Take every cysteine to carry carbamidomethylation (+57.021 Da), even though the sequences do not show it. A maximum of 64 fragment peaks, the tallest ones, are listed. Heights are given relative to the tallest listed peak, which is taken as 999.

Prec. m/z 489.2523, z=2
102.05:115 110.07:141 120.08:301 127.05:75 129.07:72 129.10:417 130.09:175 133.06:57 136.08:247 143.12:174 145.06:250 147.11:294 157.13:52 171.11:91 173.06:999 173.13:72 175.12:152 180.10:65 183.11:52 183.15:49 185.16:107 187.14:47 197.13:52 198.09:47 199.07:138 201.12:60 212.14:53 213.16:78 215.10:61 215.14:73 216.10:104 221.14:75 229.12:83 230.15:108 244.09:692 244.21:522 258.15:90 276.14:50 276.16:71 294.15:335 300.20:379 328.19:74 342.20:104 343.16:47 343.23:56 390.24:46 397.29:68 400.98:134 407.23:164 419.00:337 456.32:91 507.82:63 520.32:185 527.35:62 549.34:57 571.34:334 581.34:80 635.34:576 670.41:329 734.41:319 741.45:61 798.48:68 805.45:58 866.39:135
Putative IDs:
- DGAVDLLM(ox)K (prob. 99%)
Modifications: oxidation on M8
Bond coverage: 7 of 8
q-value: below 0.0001
Stretches of unproven order: D1-G2
Peak identities:
102.05 115 unknown
110.07 141 unknown
120.08 301 unknown
127.05 75 unknown
129.07 72 unknown
129.10 417 y1-H2O
130.09 175 y1-NH3
133.06 57 unknown
136.08 247 unknown
143.12 174 unknown
145.06 250 a2
147.11 294 y1
157.13 52 unknown
171.11 91 unknown
173.06 999 b2
173.13 72 unknown
175.12 152 unknown
180.10 65 unknown
183.11 52 unknown
183.15 49 unknown
185.16 107 unknown
187.14 47 unknown
197.13 52 unknown
198.09 47 unknown
199.07 138 unknown
201.12 60 unknown
212.14 53 unknown
213.16 78 unknown
215.10 61 unknown
215.14 73 unknown
216.10 104 a3
221.14 75 unknown
229.12 83 unknown
230.15 108 y2-CH4SO
244.09 692 b3
244.21 522 unknown
258.15 90 unknown
276.14 50 y2-H2O
276.16 71 unknown
294.15 335 y2
300.20 379 unknown
328.19 74 int. VDL
342.20 104 int. DLL
343.16 47 b4
343.23 56 y3-CH4SO
390.24 46 unknown
397.29 68 unknown
400.98 134 unknown
407.23 164 y3
419.00 337 unknown
456.32 91 y4-CH4SO
507.82 63 unknown
520.32 185 y4
527.35 62 unknown
549.34 57 unknown
571.34 334 y5-CH4SO
581.34 80 unknown
635.34 576 y5
670.41 329 y6-CH4SO
734.41 319 y6
741.45 61 y7-CH4SO
798.48 68 unknown
805.45 58 y7
866.39 135 unknown

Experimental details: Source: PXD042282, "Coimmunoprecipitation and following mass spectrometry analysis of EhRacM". The sample was sourced from Entamoeba histolytica HM-1:IMSS. Conditions of this sample: strain: HM-1:IMSS; material: trophozoites; genotype: HA-EhRacM overexpression; treatment: DSP crosslinking; medium: BIS medium; extract: anti-HA co-immunoprecipitation eluate. Digest: trypsin. MS/MS acquired on Orbitrap Fusion Lumos.